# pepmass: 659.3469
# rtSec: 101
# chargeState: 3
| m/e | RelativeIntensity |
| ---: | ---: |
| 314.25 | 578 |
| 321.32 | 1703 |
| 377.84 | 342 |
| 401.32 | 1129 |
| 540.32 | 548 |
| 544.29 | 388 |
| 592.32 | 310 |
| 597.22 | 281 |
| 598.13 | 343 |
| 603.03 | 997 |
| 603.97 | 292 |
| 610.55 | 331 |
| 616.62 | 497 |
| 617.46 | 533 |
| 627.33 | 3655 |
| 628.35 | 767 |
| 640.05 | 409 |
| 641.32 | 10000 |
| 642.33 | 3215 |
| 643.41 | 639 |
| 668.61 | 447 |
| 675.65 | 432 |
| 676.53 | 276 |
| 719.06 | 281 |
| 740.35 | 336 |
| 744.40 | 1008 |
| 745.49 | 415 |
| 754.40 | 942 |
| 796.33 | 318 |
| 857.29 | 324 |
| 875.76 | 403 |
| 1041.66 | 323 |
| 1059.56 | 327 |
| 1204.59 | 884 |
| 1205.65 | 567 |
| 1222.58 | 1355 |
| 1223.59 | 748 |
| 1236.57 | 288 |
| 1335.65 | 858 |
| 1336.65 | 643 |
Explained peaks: y3 401.32, y4 544.29, y5 641.32, y5++ 321.32, y6 754.40, y6++ 377.84, y12++ 719.06, b5 540.32, b6 597.22, b7 744.40, b10 1059.56, b11 1222.58, b12 1335.65, b11-H2O 1204.59, b11-H2O++ 603.03, y5 isotope 642.33, b11-H2O isotope 1205.65, b11 isotope 1223.59, b12 isotope 1336.65
Top candidate: ILELAGFLDSYIPE(+14.02)PER [40%]; or IIELAGFLDSYIPE(+14.02)PER [40%]; or ILELAGFLDSYIPEPE(+14.02)R [5%]
Observed mass: 1975.019 Da

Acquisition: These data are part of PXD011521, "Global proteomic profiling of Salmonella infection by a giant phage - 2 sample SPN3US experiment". Enzymatic digestion was performed using trypsin. Spectra were acquired on LTQ Orbitrap Velos. Low-resolution MS/MS; allow 0.5 m/z on fragment masses.